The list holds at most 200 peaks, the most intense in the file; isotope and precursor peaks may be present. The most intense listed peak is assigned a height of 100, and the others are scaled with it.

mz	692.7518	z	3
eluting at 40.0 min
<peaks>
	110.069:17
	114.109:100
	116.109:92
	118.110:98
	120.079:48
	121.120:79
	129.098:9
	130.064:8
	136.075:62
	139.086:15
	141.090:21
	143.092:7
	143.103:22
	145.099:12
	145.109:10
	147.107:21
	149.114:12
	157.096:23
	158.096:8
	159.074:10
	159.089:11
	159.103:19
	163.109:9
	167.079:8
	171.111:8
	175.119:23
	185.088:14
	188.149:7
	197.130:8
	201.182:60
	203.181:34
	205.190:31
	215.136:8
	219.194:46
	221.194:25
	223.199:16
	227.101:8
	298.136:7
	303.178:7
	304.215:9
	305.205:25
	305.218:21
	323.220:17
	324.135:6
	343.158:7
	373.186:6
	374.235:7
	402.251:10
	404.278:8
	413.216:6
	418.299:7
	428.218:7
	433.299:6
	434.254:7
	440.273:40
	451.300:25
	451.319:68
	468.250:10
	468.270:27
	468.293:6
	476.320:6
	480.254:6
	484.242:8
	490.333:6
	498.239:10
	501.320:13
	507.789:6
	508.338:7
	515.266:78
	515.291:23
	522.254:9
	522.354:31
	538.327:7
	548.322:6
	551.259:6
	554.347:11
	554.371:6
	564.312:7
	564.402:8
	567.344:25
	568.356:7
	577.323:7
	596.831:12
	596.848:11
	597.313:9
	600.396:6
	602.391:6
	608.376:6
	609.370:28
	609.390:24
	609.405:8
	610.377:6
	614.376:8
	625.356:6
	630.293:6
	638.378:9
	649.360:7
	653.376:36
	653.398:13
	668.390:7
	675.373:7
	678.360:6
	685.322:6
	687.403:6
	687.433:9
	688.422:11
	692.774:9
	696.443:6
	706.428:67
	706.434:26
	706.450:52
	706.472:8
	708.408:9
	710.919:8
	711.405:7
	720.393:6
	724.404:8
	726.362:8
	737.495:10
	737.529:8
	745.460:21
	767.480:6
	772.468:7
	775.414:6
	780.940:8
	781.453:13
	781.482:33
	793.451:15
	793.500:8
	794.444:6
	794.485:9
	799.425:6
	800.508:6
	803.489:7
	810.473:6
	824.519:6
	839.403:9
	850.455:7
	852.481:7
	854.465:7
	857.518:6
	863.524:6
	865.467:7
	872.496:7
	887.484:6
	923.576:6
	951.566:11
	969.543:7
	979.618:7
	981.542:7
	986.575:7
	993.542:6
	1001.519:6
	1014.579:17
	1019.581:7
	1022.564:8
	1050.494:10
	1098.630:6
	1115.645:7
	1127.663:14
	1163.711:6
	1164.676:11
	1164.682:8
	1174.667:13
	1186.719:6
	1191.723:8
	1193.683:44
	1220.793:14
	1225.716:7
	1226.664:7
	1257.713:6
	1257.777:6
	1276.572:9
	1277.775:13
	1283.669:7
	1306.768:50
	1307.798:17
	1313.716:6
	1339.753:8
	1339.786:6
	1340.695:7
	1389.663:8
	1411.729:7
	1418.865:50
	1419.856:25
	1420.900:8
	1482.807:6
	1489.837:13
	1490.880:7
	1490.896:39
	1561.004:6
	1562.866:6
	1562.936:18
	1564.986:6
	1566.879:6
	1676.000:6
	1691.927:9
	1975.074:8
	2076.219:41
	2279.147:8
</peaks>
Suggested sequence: [iTRAQ8plex]-K[iTRAQ8plex]LEQLLLDGPWR
Assignment confidence: highly likely, 90%
Monoisotopic mass: 2075.2353 Da | Error: -0.8 ppm | Share of listed intensity explained: 20% | Cleavages seen: 8 of 11 | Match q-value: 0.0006 | Protein match: non-specific serine/threonine protein kinase (CDC42BPB, A0ABI7X6C2) | Location: 9-20 | Taxon: Felis catus | Observed mass: 2075.234 Da | Order not shown by the fragments: G9-W11
Fragment matches: y1 +R at 175.119; y4 +GPW at 515.266; y5 +D at 630.293; y8 +LLL at 969.543; y10 +EQ at 1226.664; y11 +L at 1339.753; b3 +[iTRAQ8plex]-K[iTRAQ8plex]LE at 979.618; b4 2+ +Q at 554.347; b5 +L at 1220.793; b8 2+ +LLD at 781.482; b11 2+ +GPW at 951.566; y4-NH3 at 498.239; y6-NH3 at 726.362; b5-NH3 2+ at 602.391; immonium W at 159.089; reporter at 114.109; reporter at 116.109; reporter at 118.110; reporter at 121.120

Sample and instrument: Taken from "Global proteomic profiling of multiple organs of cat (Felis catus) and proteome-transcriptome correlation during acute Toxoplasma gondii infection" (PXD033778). The sample comes from Felis catus. Experimental condition: time: 7 days post-infection. The protease here was trypsin. Instrument: TripleTOF 5600.